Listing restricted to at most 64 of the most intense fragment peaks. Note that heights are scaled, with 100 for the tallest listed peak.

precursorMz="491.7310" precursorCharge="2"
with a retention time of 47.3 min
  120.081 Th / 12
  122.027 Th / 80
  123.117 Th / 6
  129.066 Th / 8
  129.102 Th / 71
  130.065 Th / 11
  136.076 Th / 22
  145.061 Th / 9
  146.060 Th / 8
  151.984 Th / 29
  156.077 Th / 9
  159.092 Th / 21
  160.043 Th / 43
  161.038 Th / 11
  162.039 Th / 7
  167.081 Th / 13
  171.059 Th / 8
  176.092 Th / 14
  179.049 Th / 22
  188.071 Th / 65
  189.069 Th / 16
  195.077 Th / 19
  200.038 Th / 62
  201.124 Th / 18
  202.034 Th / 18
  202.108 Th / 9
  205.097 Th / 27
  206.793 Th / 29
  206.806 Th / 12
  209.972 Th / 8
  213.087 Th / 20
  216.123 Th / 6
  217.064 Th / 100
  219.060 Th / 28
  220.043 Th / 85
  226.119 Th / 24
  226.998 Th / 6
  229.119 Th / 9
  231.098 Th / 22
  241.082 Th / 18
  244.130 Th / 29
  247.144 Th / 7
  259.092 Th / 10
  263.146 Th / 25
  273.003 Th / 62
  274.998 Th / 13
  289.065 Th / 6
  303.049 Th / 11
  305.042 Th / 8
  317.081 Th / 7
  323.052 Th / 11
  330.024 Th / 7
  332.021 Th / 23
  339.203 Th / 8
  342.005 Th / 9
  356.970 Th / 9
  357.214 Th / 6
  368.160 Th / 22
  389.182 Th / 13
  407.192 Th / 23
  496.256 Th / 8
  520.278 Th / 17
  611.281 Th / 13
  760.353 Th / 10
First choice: EELDKYW (80%) or another sequence or form (20%)
Matched peaks:
- y1 +W, 205.097
- y2 +Y, 368.160
- y3 +K, 496.256
- y4 +D, 611.281
- b2 +EE, 259.092
- b2-H2O, 241.082
- b6-H2O, 760.353
- a2, 231.098
- Y immonium, 136.076
- W immonium, 159.092

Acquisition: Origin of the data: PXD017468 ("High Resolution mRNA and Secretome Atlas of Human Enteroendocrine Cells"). The sample was sourced from Homo sapiens. Sample details: material: organoid conditioned medium; treatment: forskolin; dose: 10 µM; time: 24 h secretion after 5 days differentiation; extract: 10 kDa filtrate, endogenous peptides. Peptides were generated by digestion with trypsin. Mass spectrometer: Q Exactive HF. Fragmentation method: HCD.